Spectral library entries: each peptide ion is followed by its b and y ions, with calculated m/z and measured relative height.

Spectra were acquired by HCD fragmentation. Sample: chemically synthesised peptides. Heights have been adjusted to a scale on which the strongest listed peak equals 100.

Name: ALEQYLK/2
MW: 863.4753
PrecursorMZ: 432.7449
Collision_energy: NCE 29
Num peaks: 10
147.1128 17 y_1
185.1284 28 b_2
260.1969 14 y_2
314.1711 2 b_3
397.2263 6 y_6^2+
423.2602 21 y_3
551.3188 17 y_4
605.2930 2 b_5
680.3614 100 y_5
793.4454 17 y_6

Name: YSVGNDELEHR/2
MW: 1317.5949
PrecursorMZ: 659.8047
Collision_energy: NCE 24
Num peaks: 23
175.1190 9 y_1
251.1026 22 b_2
312.1779 17 y_2
350.1711 1 b_3
407.1925 3 b_4
441.2205 12 y_3
456.7121 3 y_7^2+
485.2229 27 y_8^2+
521.2354 3 b_5
534.7571 100 y_9^2+
554.3045 10 y_4
578.2731 44 y_10^2+
636.2624 4 b_6
683.3471 14 y_5
765.3050 1 b_7
798.3741 14 y_6
878.3890 2 b_8
912.4170 16 y_7
969.4385 65 y_8
1007.4316 3 b_9
1068.5068 22 y_9
1144.4906 5 b_10
1155.5389 6 y_10

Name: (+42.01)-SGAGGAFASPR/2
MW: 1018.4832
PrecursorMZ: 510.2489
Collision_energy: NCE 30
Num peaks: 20
175.1190 9 y_1
187.0713 18 b_2
258.1085 34 b_3
272.1717 21 y_2
289.1583 4 y_5^2+
315.1299 14 b_4
359.2037 31 y_3
372.1514 40 b_5
381.6983 2 y_8^2+
430.2408 41 y_4
443.1885 27 b_6
445.7276 5 y_10^2+
577.3093 64 y_5
590.2569 6 b_7
648.3464 20 y_6
661.2940 3 b_8
705.3679 38 y_7
762.3893 100 y_8
833.4265 3 y_9
890.4479 3 y_10